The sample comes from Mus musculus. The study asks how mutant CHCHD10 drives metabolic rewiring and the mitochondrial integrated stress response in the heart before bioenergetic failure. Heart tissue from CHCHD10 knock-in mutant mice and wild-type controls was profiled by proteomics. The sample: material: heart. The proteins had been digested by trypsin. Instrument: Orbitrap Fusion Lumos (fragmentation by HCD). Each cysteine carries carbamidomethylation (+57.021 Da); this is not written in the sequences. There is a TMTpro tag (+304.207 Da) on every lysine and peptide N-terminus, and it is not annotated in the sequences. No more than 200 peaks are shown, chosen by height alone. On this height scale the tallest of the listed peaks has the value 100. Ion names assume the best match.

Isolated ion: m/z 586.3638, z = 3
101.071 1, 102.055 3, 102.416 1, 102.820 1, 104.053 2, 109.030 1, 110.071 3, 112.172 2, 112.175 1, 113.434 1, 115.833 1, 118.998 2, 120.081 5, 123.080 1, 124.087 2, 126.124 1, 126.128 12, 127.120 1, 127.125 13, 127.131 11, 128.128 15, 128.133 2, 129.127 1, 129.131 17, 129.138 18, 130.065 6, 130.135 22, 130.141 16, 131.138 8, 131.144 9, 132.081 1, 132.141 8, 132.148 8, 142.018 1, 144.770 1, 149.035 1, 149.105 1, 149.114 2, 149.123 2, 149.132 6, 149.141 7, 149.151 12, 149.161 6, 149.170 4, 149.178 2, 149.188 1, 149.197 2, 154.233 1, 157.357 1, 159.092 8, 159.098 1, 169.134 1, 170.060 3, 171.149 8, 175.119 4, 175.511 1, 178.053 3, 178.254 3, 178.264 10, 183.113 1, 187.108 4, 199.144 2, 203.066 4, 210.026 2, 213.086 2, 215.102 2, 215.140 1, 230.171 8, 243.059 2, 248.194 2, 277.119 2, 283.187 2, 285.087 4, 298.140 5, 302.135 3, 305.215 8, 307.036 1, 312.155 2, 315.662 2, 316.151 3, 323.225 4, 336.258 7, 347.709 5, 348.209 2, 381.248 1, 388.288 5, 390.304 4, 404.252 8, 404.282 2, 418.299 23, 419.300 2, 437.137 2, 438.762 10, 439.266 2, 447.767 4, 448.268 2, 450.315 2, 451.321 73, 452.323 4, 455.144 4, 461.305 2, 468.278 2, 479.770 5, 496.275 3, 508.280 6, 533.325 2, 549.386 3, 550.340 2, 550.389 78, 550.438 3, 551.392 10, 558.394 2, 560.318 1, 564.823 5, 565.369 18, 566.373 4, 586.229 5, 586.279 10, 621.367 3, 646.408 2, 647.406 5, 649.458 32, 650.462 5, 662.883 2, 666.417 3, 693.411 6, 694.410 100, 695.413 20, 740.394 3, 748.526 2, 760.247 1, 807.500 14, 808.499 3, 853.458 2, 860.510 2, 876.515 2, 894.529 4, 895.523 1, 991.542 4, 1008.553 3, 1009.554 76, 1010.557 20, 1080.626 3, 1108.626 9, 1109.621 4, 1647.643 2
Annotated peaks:
m/z 102.055: imm. E
m/z 120.081: imm. F
m/z 126.124: reporter ion
m/z 126.128: reporter ion
m/z 127.120: reporter ion
m/z 127.125: reporter ion
m/z 127.131: reporter ion
m/z 128.128: reporter ion
m/z 128.133: reporter ion
m/z 129.127: reporter ion
m/z 129.131: reporter ion
m/z 129.138: reporter ion
m/z 130.135: reporter ion
m/z 130.141: reporter ion
m/z 131.138: reporter ion
m/z 131.144: reporter ion
m/z 132.141: reporter ion
m/z 132.148: reporter ion
m/z 171.149: VV-CO internal
m/z 187.108: DV-CO internal
m/z 199.144: VV internal
m/z 203.066: SD internal
m/z 215.102: DV internal
m/z 277.119: FE internal
m/z 298.140: ISD-H2O internal
m/z 302.135: SDV internal
m/z 305.215: tag ion
m/z 316.151: ISD internal
m/z 390.304: a1
m/z 418.299: b1
m/z 419.300: b1 M+1
m/z 451.321: y1
m/z 452.323: y1 M+1
m/z 550.389: y2
m/z 551.392: y2 M+1
m/z 565.369: b2
m/z 566.373: b2 M+1
m/z 649.458: y3
m/z 650.462: y3 M+1
m/z 666.417: a3
m/z 694.410: b3
m/z 695.413: b3 M+1
m/z 748.526: y4
m/z 807.500: b4
m/z 808.499: b4 M+1
m/z 876.515: b5-H2O
m/z 894.529: b5
m/z 991.542: b6-H2O
m/z 1009.554: b6
m/z 1010.557: b6 M+1
m/z 1080.626: a7
m/z 1108.626: b7
m/z 1109.621: b7 M+1
Peptide call: LFEISDVVVK (near certain)
Molecular formula: C70[13C]14H139N13[15N]4O22
Precursor error: +3.6 ppm
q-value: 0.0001
Source protein: Phenylalanine--tRNA ligase beta subunit (Farsb, Q9WUA2)
Measured neutral mass: 1756.070 Da